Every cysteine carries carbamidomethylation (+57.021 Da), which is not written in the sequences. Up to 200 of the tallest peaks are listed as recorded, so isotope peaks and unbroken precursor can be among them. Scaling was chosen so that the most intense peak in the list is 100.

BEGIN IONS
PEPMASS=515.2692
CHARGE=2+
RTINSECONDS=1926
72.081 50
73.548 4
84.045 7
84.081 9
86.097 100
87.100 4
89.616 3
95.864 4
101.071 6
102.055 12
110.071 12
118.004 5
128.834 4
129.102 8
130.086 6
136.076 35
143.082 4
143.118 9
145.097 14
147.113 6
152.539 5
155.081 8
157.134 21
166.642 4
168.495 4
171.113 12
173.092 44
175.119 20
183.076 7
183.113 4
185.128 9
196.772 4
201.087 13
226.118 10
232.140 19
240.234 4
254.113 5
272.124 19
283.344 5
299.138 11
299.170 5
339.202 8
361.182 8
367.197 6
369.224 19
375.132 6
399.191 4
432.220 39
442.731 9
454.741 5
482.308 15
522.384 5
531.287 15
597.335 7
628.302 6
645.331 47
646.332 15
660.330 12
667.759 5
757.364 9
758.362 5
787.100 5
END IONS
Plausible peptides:
- EAAINVAEGR, 99%
Calculated monoisotopic mass: 1028.5251 Da | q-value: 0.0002 | Observed mass: 1028.524 Da
Marked peaks: 175.119 [y(1)], 232.140 [y(2)], 361.182 [y(3)], 432.220 [y(4)], 531.287 [y(5)], 645.331 [y(6)], 201.087 [b(2)], 272.124 [b(3)], 628.302 [y(6)-NH3], 183.076 [b(2)-H2O], 254.113 [b(3)-H2O], 367.197 [b(4)-H2O], 102.055 [a(1)], 173.092 [a(2)], 143.082 [internal AA], 143.118 [internal VA-CO], 157.134 [internal AI-CO], 171.113 [internal VA], 185.128 [internal AI], 299.170 [internal AIN], 72.081 [Imm-V], 84.045 [Imm-E-H2O], 86.097 [Imm-L/I], 87.100 [Imm-L/I iso1], 646.332 [y(6) iso1]

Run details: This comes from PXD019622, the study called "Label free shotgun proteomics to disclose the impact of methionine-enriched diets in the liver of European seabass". The specimen is from Dicentrarchus labrax. The sample: material: liver; time: 85 days of feeding. Digestion protease: trypsin. The measurements were made on Q Exactive.